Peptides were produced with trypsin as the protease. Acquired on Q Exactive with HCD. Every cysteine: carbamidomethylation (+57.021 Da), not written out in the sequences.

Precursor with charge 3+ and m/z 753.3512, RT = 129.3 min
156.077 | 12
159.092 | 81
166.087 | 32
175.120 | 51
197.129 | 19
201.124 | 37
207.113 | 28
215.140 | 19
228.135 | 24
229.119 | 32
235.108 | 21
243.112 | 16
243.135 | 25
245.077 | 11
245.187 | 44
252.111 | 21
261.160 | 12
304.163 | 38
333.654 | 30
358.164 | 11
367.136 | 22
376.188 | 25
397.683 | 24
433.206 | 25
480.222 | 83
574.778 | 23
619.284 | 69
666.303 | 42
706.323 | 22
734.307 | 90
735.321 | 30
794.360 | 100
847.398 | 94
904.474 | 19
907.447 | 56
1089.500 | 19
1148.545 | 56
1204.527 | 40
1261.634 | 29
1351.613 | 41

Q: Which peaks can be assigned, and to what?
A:
ion	m/z
y1 +R	175.12
y2 +E	304.16
y3 +E	433.21
y4 +W	619.28
y5 +D	734.31
y6 +I	847.40
y8 +NQ	1089.50
y9 +D	1204.53
b2 +HN	252.11
b3 +D	367.14
b4 +L	480.22
b5 +W	666.30
b5(2+)	333.65
b6 +Q	794.36
b6(2+)	397.68
b7 +I	907.45
b11(2+)	706.32
int(DL-CO)	201.12
int(DL)	229.12
int(NQ)	243.11
int(IF)	261.16
int(IFD)	376.19
W immonium	159.09

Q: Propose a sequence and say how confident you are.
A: HNDLWQIFDNQIDWEER
Confidence: 0.99
Alternatives: none close

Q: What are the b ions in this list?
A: b2, b3, b4, b5, b6, b7 and b11.

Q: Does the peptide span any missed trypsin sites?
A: Zero missed sites.

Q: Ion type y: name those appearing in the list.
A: y1, y2, y3, y4, y5, y6, y8 and y9.